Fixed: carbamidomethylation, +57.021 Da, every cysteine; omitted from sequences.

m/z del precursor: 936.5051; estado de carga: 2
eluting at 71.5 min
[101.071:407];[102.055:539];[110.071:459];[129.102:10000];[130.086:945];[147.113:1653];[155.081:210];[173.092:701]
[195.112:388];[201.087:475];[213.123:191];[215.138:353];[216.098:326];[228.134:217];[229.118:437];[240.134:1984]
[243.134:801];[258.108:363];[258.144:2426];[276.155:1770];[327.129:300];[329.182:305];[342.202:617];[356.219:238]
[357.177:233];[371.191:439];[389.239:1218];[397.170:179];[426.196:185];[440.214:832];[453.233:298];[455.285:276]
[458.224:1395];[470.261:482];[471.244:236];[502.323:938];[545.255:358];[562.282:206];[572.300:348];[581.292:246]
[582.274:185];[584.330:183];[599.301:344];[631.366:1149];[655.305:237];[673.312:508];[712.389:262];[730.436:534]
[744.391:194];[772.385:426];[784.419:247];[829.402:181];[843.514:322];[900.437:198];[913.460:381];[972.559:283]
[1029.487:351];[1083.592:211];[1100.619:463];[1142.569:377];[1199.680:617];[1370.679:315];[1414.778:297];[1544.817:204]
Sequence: AEKESQVQELVELIEK - 99%
Modifications: none | Elemental formula: C81H138N20O30 | Calculated monoisotopic mass: 1870.9888 Da | Cleavages seen: 14 of 15 | From protein: GTPase IMAP family member 7 (GIMAP7, Q8NHV1) | Protein positions: 176-191 | Organism: Homo sapiens | Observed mass: 1870.996 Da
Identified fragments: immonium Q at 101.071, immonium E at 102.055, y1-H2O at 129.102, y1-NH3 at 130.086, y1 at 147.113, a2 at 173.092, b2 at 201.087, EL-CO internal at 215.138, SQ internal at 216.098, QV internal at 228.134, VE internal at 229.118, EL internal at 243.134, QE internal at 258.108, y2-H2O at 258.144, y2 at 276.155, b3 at 329.182, ELV internal at 342.202, ELI internal at 356.219, VQE internal at 357.177, QEL internal at 371.191, y3 at 389.239, b4-H2O at 440.214, LVEL internal at 455.285, b4 at 458.224, VQEL internal at 470.261, ELVE internal at 471.244, y4 at 502.323, b5 at 545.255, y5 at 631.366, b6-H2O at 655.305, b6 at 673.312, y6 at 730.436, a7 at 744.391, b7 at 772.385, y7 at 843.514, b8 at 900.437, y8 at 972.559, b9 at 1029.487, y9-NH3 at 1083.592, y9 at 1100.619, b10 at 1142.569, y10 at 1199.680, b12 at 1370.679, y12 at 1414.778

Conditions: The analysed material came from Homo sapiens. Sample conditions: clinical group: histologically normal; time: adult; material: CD8+ T cells; extract: basic reversed-phase peptide fractionation; method: basic reversed-phase fractionation, LTQ Orbitrap Velos; fraction: 09. Digest: trypsin. Precursor fragmentation: HCD.